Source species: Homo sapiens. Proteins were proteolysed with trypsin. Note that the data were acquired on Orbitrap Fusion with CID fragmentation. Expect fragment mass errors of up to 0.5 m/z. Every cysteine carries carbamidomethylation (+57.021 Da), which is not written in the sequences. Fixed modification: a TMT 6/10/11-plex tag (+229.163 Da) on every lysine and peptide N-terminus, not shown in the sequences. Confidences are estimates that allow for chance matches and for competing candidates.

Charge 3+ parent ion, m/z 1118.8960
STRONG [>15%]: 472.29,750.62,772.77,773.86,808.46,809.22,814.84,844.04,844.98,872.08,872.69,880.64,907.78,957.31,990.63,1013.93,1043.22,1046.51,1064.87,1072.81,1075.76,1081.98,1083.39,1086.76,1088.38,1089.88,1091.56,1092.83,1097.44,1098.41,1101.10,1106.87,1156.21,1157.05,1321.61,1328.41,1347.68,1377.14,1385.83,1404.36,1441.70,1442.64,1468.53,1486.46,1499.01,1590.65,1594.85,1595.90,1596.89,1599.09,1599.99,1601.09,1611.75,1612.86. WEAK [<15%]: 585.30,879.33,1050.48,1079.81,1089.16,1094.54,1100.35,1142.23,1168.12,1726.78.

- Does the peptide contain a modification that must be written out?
  No modification to report.

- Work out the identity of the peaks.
  872.69 [b11(2+)]; 1611.75 [y14]; 1441.70 [y12]; 907.78 [b12(2+)]; 957.31 [b13(2+)]; 1612.86 [y14 isotope]; 1499.01 [y24(2+)]; 1442.64 [y12 isotope]; 1321.61 [y21(2+)]; 1347.68 [b19(2+)]; 1328.41 [y11]; 1404.36 [b20(2+)]; 1468.53 [b21(2+)]; 750.62 [b9(2+)]; 1385.83 [y22(2+)]; 1106.87 [y17(2+)]; 472.29 [b2]; 1726.78 [y15]; 1094.54 [b15(2+)]; 585.30 [b3]

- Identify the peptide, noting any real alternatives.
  {"ELLQSQDVKEDAVLCCSMELQSTGR": 0.99}

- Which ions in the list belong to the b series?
  b2, b3, b9, b11, b12, b13, b15, b19, b20 and b21.

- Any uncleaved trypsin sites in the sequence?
  Count: 1. Location: after K9.

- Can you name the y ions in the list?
  y11, y12, y14, y15, y17, y21, y22 and y24.

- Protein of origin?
  CBP80/20-dependent translation initiation factor (CTIF, O43310), residues 509 to 533.